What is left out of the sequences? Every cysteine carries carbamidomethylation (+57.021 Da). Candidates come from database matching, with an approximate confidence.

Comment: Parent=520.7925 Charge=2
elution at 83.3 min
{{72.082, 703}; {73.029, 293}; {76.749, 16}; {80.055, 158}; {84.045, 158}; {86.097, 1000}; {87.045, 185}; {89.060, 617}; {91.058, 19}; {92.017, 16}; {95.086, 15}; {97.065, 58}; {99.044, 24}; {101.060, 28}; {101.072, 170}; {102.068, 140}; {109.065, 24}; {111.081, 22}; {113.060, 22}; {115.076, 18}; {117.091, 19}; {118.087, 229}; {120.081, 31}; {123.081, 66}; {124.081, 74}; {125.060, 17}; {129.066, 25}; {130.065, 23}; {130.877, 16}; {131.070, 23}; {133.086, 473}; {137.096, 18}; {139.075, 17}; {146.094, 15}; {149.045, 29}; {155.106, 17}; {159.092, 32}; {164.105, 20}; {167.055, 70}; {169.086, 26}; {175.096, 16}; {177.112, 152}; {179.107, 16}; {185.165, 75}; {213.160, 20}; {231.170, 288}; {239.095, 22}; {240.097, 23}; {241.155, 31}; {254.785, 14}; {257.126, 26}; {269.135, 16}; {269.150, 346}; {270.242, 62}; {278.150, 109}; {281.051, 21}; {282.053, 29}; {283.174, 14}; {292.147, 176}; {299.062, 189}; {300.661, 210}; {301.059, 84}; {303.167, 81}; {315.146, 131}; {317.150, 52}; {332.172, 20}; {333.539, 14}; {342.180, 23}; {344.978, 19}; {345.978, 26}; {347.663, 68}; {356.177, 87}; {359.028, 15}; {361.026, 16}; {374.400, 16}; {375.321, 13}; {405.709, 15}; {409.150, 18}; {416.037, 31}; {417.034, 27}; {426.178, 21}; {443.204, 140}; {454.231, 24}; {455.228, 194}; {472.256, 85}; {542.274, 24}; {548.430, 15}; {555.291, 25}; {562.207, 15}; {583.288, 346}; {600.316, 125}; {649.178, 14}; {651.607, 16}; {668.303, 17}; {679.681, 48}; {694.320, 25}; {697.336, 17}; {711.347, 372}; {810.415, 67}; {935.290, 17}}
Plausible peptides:
* [Delta:H(2)C(2)]-LEWQQVLV, highly likely
PTMs: an acetaldehyde adduct on the N-terminus
Precursor mass error: +0.2 ppm
Matched intensity: 46%
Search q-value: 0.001
From protein: Threonine synthase (thrC, P73711)
Organism: Synechocystis sp.
Explained peaks:
  118.087 y1
  231.170 y2
  269.150 b2
  455.228 b3
  583.288 b4
  711.347 b5
  810.415 b6
  213.160 y2-H2O
  694.320 b5-NH3
  241.155 a2
  555.291 a4
  443.204 internal WQQ
  542.274 internal WQQV
  72.082 immonium V
  84.045 immonium E-H2O
  86.097 immonium L/I
  101.072 immonium Q
  159.092 immonium W

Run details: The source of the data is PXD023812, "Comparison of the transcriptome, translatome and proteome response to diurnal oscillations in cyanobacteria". Sample origin: Synechocystis sp. PCC 6803 substr. GT-I. Experimental condition: strain: PCC 6803 substrain GT-I; material: cells; medium: BG-11; setting: turbidostat photobioreactor, artificial day-night light regime, 7% CO2. The protease here was trypsin. The peptide ions were fragmented by HCD; the mass spectrometer was Q Exactive HF.